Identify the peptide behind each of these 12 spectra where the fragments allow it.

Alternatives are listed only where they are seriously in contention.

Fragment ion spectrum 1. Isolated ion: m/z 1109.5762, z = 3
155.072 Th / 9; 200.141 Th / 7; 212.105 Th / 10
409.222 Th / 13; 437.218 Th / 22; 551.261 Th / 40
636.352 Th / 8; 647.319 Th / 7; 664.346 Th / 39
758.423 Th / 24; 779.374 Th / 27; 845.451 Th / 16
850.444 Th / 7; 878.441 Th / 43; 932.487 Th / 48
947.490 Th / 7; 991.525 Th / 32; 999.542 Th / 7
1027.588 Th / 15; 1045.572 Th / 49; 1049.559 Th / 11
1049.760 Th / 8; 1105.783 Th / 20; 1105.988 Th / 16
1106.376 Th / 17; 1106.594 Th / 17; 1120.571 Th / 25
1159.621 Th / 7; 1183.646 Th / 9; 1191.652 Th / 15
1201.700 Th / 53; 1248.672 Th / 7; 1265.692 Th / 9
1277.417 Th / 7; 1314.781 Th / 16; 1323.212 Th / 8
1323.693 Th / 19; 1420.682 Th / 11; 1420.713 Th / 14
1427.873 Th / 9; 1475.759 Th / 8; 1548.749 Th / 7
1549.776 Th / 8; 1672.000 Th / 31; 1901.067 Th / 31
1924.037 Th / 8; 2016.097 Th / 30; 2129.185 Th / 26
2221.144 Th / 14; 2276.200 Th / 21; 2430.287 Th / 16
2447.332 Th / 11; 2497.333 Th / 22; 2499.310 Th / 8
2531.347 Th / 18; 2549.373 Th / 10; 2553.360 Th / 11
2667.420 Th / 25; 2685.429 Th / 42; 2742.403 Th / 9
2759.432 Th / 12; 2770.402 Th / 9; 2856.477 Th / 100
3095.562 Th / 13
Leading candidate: DQQLEALQQEHLDLM[Oxidation]KQLTLTQEALQSR as its M+3 isotope 40%; IITHPNFNGNTLDNDIM[Oxidation]LIKLSSPATLNSR as its M+1 isotope 20%
More than one peptide fits the precursor and some of the fragments.
Peaks accounted for (best match): {"1045.572": "y9", "932.487": "y8", "758.423": "y13++", "1548.749": "b13"}

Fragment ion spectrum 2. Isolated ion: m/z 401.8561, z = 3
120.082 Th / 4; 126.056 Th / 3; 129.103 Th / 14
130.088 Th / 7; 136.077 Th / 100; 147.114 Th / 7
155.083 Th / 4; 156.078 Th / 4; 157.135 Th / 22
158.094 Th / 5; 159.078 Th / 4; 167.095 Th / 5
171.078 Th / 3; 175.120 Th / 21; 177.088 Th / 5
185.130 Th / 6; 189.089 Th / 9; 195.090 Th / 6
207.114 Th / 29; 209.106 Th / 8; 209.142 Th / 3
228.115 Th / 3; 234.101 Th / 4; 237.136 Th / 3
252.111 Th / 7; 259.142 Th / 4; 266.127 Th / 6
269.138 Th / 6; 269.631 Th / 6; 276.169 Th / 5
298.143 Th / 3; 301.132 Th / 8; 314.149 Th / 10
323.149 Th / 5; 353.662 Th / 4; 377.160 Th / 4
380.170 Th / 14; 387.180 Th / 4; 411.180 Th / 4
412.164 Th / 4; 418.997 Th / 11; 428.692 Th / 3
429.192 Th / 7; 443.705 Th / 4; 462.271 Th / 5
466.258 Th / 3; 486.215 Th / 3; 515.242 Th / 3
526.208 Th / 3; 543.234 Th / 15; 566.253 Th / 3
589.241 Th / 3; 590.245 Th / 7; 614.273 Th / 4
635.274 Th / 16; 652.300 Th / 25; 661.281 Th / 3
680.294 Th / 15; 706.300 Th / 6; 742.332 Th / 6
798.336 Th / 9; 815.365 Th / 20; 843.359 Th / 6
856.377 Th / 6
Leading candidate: LAYGGHQYHAS 70%
Peaks accounted for: {"136.077": "imm Y", "157.135": "a2", "380.170": "int. GGHQ", "314.149": "y3", "252.111": "int. GGH", "429.192": "int. HQY", "185.130": "b2", "742.332": "y6", "856.377": "y8", "323.149": "int. GHQ", "177.088": "y2", "159.078": "y2-H2O", "428.692": "y8++", "566.253": "int. HQYH", "486.215": "int. GHQY"}

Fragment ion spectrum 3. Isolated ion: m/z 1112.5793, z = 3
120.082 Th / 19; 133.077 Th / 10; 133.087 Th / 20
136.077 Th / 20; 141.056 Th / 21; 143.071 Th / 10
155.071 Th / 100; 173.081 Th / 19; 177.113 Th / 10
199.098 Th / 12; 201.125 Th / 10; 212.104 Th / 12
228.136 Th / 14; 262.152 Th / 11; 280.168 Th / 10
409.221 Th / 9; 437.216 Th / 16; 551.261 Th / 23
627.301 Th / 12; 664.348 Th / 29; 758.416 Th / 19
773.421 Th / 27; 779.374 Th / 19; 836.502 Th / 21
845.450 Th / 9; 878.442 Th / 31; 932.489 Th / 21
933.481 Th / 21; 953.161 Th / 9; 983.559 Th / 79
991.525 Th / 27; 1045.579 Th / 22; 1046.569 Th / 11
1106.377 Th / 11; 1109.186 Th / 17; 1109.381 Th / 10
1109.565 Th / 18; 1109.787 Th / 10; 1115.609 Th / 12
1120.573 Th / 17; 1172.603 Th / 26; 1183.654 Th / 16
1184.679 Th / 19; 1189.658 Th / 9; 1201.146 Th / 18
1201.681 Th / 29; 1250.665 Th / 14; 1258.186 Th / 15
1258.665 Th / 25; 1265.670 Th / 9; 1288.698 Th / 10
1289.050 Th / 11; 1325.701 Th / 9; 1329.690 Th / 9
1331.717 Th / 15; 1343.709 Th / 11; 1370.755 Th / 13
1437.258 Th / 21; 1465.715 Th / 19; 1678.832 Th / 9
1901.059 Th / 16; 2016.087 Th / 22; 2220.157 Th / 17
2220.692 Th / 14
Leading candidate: VLENH[Carbamidomethyl]ARGILAIAWSMADPELLLSC[Carbamidomethyl]GKDAK 15%; VLE[Carbamidomethyl]NHARGILAIAWSMADPELLLSC[Carbamidomethyl]GKDAK 10%; VLENHARGILAIAWSM[Carbamidomethyl]ADPELLLSC[Carbamidomethyl]GKDAK 5%; FSLPQEKIVFNAQGDSVLGAGAC[Carbamidomethyl]GGVPIIFSR as its M+1 isotope 5%
Peaks accounted for (best match): {"878.442": "y8", "991.525": "y9", "1343.709": "y25++", "201.125": "y2-NH3", "1329.690": "b24++"}

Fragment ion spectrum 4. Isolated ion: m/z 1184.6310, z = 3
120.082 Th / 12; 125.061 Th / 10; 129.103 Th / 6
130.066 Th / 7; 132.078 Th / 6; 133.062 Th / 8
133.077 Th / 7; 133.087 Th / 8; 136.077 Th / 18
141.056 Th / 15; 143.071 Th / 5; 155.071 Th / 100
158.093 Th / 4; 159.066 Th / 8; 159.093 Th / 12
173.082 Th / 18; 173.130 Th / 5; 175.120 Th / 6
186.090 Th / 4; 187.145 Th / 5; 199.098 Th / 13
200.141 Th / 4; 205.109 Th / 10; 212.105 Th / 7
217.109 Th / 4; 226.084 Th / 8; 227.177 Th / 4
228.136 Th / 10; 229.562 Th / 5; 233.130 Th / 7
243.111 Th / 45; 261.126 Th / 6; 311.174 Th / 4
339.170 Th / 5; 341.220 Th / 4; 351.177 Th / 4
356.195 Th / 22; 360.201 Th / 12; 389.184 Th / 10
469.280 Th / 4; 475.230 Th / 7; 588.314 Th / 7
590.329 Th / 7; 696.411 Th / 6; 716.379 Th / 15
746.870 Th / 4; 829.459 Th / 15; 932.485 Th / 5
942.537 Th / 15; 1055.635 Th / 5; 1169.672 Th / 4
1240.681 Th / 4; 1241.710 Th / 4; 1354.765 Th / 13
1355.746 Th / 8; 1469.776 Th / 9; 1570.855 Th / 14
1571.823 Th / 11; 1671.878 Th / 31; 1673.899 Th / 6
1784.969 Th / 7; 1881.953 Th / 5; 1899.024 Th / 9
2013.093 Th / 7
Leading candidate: GAGAMPGLPPSLQGAAGTLAQAANFLNMLLQANDIR as its M+2 isotope 50%; LLAPRVPVEEAANTTGGLANASLSDSLSSRGVGGAGR as its M+1 isotope 15%; GAGAMPGLPPSLQGAAGTLAQAAN[Deamidated]FLNMLLQANDIR as its M+1 isotope 5%
Peaks accounted for (best match): {"716.379": "y6", "942.537": "y8", "829.459": "y7", "120.082": "imm F", "588.314": "y5", "1673.899": "y33-H2O++", "175.120": "y1", "158.093": "a3", "186.090": "b3"}

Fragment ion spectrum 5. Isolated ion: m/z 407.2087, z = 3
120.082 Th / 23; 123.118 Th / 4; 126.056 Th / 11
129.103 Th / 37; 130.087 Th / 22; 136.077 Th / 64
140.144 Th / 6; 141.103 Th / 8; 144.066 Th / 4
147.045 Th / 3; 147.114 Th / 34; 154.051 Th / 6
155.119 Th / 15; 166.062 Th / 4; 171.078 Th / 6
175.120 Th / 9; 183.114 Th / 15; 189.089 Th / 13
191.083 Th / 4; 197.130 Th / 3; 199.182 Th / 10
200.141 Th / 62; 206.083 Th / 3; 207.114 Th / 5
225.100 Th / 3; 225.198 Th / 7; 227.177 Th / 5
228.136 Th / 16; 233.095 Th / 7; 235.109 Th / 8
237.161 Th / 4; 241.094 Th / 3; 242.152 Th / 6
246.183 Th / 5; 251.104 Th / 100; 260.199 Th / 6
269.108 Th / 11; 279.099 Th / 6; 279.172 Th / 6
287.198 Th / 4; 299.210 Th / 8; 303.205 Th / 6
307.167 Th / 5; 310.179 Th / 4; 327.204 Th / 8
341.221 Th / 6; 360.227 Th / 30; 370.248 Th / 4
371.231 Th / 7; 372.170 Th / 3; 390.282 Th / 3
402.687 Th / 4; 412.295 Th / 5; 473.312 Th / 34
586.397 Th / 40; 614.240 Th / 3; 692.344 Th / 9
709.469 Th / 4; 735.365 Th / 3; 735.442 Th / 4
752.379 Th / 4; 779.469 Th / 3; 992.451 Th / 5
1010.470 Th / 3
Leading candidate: SEMHSFIQIK 40%
Peaks accounted for: {"129.103": "y1-H2O", "147.114": "y1", "120.082": "imm F", "130.087": "y1-NH3", "189.089": "a2", "371.231": "y3-NH3", "260.199": "y2", "370.248": "y3-H2O", "735.442": "y6"}

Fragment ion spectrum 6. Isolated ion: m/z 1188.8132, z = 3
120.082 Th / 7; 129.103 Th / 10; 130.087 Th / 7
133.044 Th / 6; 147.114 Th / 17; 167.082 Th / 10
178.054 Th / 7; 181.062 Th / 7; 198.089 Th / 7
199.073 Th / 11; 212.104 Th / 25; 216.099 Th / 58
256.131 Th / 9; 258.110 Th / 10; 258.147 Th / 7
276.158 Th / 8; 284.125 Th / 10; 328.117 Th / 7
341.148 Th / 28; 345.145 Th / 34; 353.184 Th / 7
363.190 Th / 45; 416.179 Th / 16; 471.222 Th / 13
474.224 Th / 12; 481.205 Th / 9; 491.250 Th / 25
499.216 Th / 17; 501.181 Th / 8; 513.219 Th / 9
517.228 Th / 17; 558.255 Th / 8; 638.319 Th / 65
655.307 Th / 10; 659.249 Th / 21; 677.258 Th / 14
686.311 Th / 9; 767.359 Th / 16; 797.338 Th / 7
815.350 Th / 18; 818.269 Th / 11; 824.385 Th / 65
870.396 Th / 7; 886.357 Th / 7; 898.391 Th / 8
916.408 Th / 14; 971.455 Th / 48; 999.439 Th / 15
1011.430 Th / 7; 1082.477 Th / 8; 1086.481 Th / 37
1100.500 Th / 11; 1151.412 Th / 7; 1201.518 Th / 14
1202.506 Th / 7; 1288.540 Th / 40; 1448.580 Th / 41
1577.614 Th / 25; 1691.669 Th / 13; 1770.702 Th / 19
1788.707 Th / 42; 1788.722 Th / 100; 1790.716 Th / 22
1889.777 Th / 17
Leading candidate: SQEATC[Carbamidomethyl]PSPASSGASQETPNEC[Carbamidomethyl]SDDFGEFQSEK 99%
Explained intensity: 74%
Backbone bonds with an ion: 21 of 32
Protein's organism: Homo sapiens
Order not fixed by the main ion series: S1-Q2, P7-E17
Peaks accounted for: {"638.319": "y5", "824.385": "y7", "216.099": "b2", "971.455": "y8", "363.190": "y3", "1788.707": "y15", "1448.580": "y12", "1288.540": "y11", "1086.481": "y9", "345.145": "b3", "341.148": "int. PNE", "1577.614": "y13", "212.104": "int. PN", "491.250": "y4", "659.249": "b6-H2O", "1770.702": "y15-H2O", "517.228": "b5", "1889.777": "y16", "147.114": "y1", "499.216": "b5-H2O", "416.179": "b4", "767.359": "y6", "1201.518": "y10", "677.258": "b6", "471.222": "int. PASSGA", "1691.669": "y14", "474.224": "y4-NH3", "199.073": "b2-NH3", "258.110": "int. QE", "129.103": "y1-H2O", "256.131": "int. SPA", "276.158": "y2", "501.181": "int. PNEC[Carbamidomethyl]", "120.082": "imm F", "198.089": "b2-H2O", "1011.430": "b10-H2O", "353.184": "int. PSPA", "258.147": "y2-H2O", "328.117": "b3-NH3", "130.087": "y1-NH3", "886.357": "y15-NH3++", "133.044": "imm C(cam)"}

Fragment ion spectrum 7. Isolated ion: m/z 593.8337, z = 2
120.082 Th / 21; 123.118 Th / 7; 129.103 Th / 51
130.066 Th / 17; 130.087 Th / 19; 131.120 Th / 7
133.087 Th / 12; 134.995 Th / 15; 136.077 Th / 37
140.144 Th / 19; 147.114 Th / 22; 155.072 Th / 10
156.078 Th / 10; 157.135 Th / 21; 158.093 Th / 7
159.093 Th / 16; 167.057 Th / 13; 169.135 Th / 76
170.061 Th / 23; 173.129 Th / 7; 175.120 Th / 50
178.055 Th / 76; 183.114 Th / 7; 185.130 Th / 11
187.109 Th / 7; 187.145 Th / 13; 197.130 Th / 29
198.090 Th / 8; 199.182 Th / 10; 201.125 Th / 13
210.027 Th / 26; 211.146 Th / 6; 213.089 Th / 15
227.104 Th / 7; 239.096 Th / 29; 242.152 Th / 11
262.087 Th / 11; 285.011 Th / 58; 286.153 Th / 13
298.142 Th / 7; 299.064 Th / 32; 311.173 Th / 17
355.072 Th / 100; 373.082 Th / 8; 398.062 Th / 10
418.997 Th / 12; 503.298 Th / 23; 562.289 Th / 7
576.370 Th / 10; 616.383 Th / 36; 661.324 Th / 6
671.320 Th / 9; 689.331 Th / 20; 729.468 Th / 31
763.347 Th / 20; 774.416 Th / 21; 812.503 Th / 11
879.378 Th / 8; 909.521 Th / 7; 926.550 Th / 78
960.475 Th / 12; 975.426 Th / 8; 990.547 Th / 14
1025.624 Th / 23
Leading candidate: PVNM[Oxidation]LLSIQR 99%
Explained intensity: 30%
Backbone bonds with an ion: 6 of 9
Protein's organism: Homo sapiens
Order not fixed by the main ion series: P1-V2, S7-Q9
Peaks accounted for: {"926.550": "y8-CH4SO", "169.135": "a2", "175.120": "y1", "616.383": "y5", "729.468": "y6", "197.130": "b2", "503.298": "y4", "1025.624": "y9-CH4SO", "311.173": "b3", "990.547": "y8", "286.153": "y2-NH3", "812.503": "y7-CH4SO", "158.093": "y1-NH3"}

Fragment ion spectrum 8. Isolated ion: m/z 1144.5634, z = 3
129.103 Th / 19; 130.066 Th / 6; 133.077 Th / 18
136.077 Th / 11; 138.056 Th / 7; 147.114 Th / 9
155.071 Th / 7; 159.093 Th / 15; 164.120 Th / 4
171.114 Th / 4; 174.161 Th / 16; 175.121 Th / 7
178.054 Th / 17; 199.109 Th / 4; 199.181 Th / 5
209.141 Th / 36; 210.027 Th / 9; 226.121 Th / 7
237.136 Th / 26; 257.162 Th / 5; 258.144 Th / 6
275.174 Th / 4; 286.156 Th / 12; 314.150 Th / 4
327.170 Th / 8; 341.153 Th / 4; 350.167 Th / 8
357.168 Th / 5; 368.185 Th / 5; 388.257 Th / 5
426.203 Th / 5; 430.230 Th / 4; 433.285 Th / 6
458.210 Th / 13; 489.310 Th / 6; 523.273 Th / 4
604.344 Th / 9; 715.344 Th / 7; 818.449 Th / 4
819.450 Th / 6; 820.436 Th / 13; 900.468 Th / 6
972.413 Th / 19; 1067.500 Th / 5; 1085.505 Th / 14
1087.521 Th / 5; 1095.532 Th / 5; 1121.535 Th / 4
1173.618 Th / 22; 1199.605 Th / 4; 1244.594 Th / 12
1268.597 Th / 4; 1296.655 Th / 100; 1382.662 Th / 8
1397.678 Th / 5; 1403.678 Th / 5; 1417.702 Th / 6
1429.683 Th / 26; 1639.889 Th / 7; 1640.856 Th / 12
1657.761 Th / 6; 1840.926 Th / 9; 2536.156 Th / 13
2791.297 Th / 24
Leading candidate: HVMSDSSLDLPTVSGQHPPAAAGSGSPSATSILQK as its M+1 isotope 60%
Peaks accounted for: {"209.141": "a2", "237.136": "b2", "1173.618": "y25++", "129.103": "y1-H2O", "972.413": "b9", "1085.505": "b10", "820.436": "y18++", "147.114": "y1", "350.167": "b3-H2O", "1382.662": "b13", "1639.889": "y18", "258.144": "y2-NH3", "1067.500": "b10-H2O", "388.257": "y3", "257.162": "y2-H2O", "275.174": "y2"}

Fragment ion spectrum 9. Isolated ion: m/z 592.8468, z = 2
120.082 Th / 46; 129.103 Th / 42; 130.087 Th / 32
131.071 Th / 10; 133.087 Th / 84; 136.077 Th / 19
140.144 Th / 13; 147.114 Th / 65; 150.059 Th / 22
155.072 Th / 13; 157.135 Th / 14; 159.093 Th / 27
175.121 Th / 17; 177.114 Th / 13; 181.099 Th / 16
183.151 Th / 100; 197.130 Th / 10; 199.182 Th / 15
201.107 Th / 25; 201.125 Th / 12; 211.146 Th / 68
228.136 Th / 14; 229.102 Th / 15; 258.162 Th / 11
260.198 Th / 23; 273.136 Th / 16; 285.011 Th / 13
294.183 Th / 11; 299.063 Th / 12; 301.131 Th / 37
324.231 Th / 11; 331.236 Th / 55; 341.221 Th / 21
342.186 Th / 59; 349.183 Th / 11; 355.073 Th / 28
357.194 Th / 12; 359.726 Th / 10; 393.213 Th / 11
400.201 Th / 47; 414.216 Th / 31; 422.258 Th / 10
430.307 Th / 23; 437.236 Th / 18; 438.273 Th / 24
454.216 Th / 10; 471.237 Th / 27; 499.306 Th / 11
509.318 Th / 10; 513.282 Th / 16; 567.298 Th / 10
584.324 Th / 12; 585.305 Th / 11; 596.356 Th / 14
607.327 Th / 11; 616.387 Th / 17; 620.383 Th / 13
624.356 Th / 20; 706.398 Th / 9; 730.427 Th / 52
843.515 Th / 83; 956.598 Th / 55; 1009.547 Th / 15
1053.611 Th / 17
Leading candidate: MPLLNWVALK 99%
Explained intensity: 50%
Backbone bonds with an ion: 8 of 9
Protein's organism: Homo sapiens
Order not fixed by the main ion series: M1-P2
Peaks accounted for: {"843.515": "y7", "147.114": "y1", "342.186": "b3", "331.236": "y3", "956.598": "y8", "730.427": "y6", "400.201": "int. NWV", "129.103": "y1-H2O", "130.087": "y1-NH3", "414.216": "int. LNW", "159.093": "imm W", "471.237": "int. NWVA", "201.107": "a2", "438.273": "int. PLLN", "430.307": "y4", "260.198": "y2", "341.221": "int. LLN", "624.356": "int. PLLNW", "616.387": "y5", "513.282": "int. LNWV", "229.102": "b2", "357.194": "int. WVA", "324.231": "int. PLL", "422.258": "y7++"}

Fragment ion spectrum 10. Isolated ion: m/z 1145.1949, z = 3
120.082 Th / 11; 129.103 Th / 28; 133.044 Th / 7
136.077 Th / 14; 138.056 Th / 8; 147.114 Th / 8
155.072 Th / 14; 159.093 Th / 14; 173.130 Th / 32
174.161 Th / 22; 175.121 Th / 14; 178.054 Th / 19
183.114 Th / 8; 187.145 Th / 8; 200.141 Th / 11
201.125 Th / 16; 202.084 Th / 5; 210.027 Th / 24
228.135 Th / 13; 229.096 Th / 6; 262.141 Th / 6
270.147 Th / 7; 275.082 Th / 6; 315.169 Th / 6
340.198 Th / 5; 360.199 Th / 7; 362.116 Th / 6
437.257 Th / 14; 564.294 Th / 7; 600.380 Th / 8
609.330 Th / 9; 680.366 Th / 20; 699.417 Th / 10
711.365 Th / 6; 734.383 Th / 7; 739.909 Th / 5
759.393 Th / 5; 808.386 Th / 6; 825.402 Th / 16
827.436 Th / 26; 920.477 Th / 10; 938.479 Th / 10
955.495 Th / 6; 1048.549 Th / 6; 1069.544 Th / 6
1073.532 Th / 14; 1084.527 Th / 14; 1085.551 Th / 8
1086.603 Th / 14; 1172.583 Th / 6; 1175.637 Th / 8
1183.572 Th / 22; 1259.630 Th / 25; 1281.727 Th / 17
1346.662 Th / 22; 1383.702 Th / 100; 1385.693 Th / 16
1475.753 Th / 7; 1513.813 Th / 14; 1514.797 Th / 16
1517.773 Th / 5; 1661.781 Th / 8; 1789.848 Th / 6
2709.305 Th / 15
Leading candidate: SIC[Carbamidomethyl]NSC[Carbamidomethyl]PPNKPAESVQSNNSSSFLNFGFANR as its M+3 isotope 80%; SIC[Carbamidomethyl]N[Deamidated]SC[Carbamidomethyl]PPNKPAESVQSNNSSSFLNFGFANR as its M+2 isotope 5%
The extra dalton could be deamidation or an isotope peak.
Protein's organism: Homo sapiens
Peaks accounted for (best match): {"173.130": "a2", "1259.630": "y11", "1346.662": "y12", "825.402": "y7", "201.125": "b2", "2709.305": "y25", "437.257": "int. PPNK", "175.121": "y1", "120.082": "imm F", "938.479": "y8", "1661.781": "y15", "1085.551": "y9", "183.114": "b2-H2O", "564.294": "y5", "360.199": "y3", "133.044": "imm C(cam)", "711.365": "y6", "315.169": "int. SVQ", "1789.848": "y16", "808.386": "y7-NH3", "362.116": "int. C[Carbamidomethyl]NS", "1172.583": "y10", "340.198": "int. PNK"}

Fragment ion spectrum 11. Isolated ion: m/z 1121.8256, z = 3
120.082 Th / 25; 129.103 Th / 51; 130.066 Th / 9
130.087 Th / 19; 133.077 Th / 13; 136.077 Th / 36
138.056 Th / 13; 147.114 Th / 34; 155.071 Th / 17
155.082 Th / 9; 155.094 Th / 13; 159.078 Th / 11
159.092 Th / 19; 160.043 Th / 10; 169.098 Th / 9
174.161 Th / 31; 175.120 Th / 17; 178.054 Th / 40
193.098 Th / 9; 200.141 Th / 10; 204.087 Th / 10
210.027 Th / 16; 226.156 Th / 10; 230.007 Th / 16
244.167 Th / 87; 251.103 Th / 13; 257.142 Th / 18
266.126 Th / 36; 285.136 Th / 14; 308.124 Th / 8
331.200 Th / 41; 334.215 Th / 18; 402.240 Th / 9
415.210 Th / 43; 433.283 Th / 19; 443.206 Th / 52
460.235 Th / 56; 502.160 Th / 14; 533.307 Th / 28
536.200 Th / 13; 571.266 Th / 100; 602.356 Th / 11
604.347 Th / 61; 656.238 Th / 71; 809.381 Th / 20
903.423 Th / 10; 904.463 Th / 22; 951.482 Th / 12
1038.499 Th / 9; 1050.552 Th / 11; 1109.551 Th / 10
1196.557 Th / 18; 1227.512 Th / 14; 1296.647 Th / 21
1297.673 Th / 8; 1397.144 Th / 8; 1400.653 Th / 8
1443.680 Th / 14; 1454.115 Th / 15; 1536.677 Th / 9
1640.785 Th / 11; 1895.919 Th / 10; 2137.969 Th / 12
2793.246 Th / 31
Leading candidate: SAFHQPGPC[Carbamidomethyl]EDPSC[Carbamidomethyl]LTHGDYYDNLSLASPK 90%
Explained intensity: 45%
Backbone bonds with an ion: 8 of 29
Protein's organism: Homo sapiens
Order not fixed by the main ion series: S1-A2, F3-H4, P6-L24, S25-L26
Peaks accounted for: {"571.266": "b5", "244.167": "y2", "656.238": "int. PGPC[Carbamidomethyl]ED", "443.206": "b4", "129.103": "y1-H2O", "415.210": "a4", "331.200": "y3", "136.077": "imm Y", "147.114": "y1", "2793.246": "y25", "120.082": "imm F", "130.087": "y1-NH3", "502.160": "int. PC[Carbamidomethyl]ED", "602.356": "y6", "159.078": "b2", "226.156": "y2-H2O", "402.240": "y4"}

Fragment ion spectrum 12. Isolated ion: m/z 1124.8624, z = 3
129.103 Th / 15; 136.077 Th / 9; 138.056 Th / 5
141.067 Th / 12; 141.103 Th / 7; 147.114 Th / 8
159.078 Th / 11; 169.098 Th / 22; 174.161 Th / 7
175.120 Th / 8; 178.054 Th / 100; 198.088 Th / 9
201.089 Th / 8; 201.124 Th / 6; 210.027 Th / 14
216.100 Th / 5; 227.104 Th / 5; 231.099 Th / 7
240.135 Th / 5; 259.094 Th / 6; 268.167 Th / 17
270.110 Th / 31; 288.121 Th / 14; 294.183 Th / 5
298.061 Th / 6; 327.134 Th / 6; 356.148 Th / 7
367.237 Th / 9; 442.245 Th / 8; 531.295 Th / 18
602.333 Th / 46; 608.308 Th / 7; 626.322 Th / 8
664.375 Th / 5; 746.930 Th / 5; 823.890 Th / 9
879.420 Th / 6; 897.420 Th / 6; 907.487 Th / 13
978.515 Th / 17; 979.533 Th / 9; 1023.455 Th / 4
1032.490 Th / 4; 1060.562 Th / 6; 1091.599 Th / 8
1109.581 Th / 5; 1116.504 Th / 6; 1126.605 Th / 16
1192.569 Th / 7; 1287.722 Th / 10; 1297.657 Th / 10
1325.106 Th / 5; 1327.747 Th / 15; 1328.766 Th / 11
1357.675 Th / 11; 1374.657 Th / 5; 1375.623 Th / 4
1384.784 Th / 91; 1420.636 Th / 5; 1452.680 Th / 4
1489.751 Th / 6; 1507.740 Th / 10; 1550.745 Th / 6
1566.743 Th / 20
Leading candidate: GTEAPAVVTEEEDDDEETAPPVIAPRPDH[Carbamidomethyl]TK 40%
Peaks accounted for: {"1384.784": "y12", "270.110": "b3-H2O", "268.167": "int. PAV", "978.515": "y8", "129.103": "y1-H2O", "288.121": "b3", "907.487": "y7", "141.067": "b2-H2O", "159.078": "b2", "1507.740": "y27++", "1287.722": "y11", "367.237": "int. PAVV", "1091.599": "y9", "147.114": "y1", "626.322": "b7", "442.245": "y3", "608.308": "b7-H2O", "294.183": "int. PPV", "240.135": "int. APA"}

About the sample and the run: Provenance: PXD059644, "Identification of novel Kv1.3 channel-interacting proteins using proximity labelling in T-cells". In terms of species, the sample is from Homo sapiens. The digest was prepared with trypsin. Note that the instrument was Q Exactive. Fragment m/z values are singly charged equivalents where a charge could be assigned, and as recorded otherwise.